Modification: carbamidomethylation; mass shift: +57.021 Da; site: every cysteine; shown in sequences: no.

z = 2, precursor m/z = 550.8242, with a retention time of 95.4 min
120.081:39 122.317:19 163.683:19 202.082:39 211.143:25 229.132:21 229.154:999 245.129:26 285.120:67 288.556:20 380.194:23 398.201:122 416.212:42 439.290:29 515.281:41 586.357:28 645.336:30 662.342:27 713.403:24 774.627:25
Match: NSTIVFPLPI (firm)
Elemental formula: C53H85N11O14 | Calculated mass: 1099.6277 Da | Precursor error: +5.5 ppm | Share of listed intensity explained: 89% | Cleavages seen: 5 of 9 | Source protein: Stomatin (STOM, P27105) | Residues: 264-273 | Measured neutral mass: 1099.634 Da | Order not shown by the fragments: N1-S2, T3-I4, P7-L8, P9-I10
Matched peaks: y2 = 229.154; y4 = 439.290; y5 = 586.357; b2 = 202.082; b4 = 416.212; b5 = 515.281; b6 = 662.342; y2-H2O = 211.143; b3-H2O = 285.120; b4-H2O = 398.201; internal-FP = 245.129; imm. F = 120.081

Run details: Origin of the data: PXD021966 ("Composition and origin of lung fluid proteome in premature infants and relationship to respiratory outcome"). The sample was prepared from Homo sapiens. Conditions of this sample: material: tracheal aspirate; clinical group: intubated premature infant with lung injury. The digest was prepared with trypsin. Recorded with HCD fragmentation (instrument: Q Exactive).